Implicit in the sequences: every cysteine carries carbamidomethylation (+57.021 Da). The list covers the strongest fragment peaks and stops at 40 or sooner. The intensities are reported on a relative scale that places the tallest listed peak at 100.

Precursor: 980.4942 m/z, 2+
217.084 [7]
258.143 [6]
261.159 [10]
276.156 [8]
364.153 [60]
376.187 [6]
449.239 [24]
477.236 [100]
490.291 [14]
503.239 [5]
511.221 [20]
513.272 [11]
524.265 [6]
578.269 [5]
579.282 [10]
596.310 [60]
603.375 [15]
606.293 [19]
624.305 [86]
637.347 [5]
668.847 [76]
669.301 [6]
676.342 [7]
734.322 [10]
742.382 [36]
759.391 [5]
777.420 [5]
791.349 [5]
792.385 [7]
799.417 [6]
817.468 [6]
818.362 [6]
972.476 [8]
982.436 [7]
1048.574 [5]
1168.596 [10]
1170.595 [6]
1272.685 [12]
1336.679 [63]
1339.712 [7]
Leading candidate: TDFLFPAGFM(ox)DVITIEK (almost certain, 99%)
Calculated monoisotopic mass: 1958.9700 Da
Precursor error: +2.0 ppm
Intensity explained: 81%
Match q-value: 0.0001
Stretches of unproven order: T1-D2, P6-A7, G8-M10, D11-V12, T14-I15, E16-K17
Peak labels:
217.084,b2
258.143,y2-H2O
261.159,internal-FL
276.156,y2
364.153,b3
376.187,internal-DFL
449.239,a4
477.236,b4
490.291,y4
596.310,a5
603.375,y5
606.293,b5-H2O
624.305,b5
668.847,y12++
742.382,y13++
792.385,b7
817.468,y7
1168.596,y10
1272.685,y12-CH4SO
1336.679,y12

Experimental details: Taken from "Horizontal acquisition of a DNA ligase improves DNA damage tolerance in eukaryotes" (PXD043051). Source organism: Adineta vaga. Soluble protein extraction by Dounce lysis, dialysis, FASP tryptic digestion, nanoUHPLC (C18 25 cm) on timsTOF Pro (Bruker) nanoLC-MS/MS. Conditions of this sample: material: whole animal soluble protein extract. The protein sample was treated with trypsin for digestion. Acquisition was done on timsTOF Pro.